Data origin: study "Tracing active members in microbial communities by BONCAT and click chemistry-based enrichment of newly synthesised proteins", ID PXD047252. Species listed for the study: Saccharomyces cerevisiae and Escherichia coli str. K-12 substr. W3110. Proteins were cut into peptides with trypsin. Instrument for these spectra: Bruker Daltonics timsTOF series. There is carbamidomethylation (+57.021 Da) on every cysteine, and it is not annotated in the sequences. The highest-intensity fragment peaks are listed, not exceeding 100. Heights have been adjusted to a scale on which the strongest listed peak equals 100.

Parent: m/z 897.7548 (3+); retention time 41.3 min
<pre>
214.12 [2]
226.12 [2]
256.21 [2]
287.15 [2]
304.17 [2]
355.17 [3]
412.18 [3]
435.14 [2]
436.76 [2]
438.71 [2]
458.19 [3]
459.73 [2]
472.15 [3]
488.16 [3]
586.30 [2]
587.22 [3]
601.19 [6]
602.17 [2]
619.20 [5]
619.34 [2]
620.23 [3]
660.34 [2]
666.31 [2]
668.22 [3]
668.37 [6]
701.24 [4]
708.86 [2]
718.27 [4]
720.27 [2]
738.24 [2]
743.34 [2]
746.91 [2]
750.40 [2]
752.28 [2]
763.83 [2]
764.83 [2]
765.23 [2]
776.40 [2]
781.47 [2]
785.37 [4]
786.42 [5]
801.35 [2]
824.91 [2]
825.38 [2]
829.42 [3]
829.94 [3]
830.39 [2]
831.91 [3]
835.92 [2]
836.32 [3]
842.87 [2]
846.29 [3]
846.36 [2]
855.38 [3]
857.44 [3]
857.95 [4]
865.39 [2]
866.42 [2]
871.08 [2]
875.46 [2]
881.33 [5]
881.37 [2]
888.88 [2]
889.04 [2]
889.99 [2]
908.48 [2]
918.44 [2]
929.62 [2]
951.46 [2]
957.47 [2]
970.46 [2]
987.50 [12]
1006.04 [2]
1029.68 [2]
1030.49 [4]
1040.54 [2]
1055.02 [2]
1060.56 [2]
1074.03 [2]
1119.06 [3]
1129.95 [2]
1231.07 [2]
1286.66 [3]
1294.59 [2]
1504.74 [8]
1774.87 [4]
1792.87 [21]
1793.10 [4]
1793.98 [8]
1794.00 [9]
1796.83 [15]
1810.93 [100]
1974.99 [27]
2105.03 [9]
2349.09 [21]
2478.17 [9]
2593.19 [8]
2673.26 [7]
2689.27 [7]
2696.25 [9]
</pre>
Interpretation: VNEDEMYPGEAGIDIYNLTKYTR
Match probability: 90%
PTMs: none; Monoisotopic mass: 2690.2534 Da; Intensity explained: 40%; Protein: DNA-directed RNA polymerase subunit beta (rpoB, P0A8V4); Taxon: Escherichia coli
Ions assigned: 1810.93 y16 | 2349.09 y20 | 987.50 y17(2+) | 2478.17 y21 | 2105.03 y18 | 668.37 y5 | 881.33 b7 | 701.24 b6-NH3 | 718.27 b6 | 587.22 b5 | 458.19 b4 | 1286.66 y10 | 857.44 y15(2+) | 1231.07 y21-NH3(2+) | 781.47 y6 | 1040.54 y8-H2O | 214.12 b2